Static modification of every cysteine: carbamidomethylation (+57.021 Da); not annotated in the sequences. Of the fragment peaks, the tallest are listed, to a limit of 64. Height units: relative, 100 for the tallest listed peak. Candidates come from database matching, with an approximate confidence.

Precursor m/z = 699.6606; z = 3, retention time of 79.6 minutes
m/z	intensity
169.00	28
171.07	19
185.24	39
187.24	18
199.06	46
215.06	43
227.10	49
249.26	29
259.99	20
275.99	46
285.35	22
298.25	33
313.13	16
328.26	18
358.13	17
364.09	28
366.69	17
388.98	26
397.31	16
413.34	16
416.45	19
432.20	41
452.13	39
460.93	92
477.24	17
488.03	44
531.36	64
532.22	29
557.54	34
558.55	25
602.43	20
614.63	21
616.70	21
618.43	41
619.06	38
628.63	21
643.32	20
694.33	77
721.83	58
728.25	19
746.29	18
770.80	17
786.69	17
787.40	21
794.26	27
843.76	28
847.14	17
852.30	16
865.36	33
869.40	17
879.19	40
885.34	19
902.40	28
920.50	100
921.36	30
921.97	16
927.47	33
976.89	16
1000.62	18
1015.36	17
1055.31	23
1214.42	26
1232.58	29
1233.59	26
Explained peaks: 275.99 b2; 388.98 b3; 432.20 y4; 460.93 y8²⁺; 531.36 y5; 616.70 y11²⁺; 694.33 y6; 865.36 b7; 902.40 y8-H2O or y16-H2O²⁺; 920.50 y8; 921.36 y8 M+1; 1232.58 y11; 1233.59 y11 M+1
ID: DCITM[Oxidation]DLPTNPEYVSVAR (high)
Mods: oxidation on M5
Chemical formula: C88H141N23O32S2
Calculated mass: 2095.9554 Da
Intensity explained: 32%
Protein: Anti-sigma B factor (HMPREF0389_01179, D6GSU2)
Location: 10-27
Taxon: Filifactor alocis
Precursor neutral mass: 2095.960 Da

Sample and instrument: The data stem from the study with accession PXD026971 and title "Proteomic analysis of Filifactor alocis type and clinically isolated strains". Sample source (organism): Filifactor alocis. Experimental condition: material: cells; medium: fastidious anaerobe agar; time: 3 days; extract: tryptic digest (PreOmics iST). The peptides result from digestion with trypsin. Spectra were acquired by HCD fragmentation; the instrument was Orbitrap Fusion. Fragment m/z values are accurate only to about 0.5.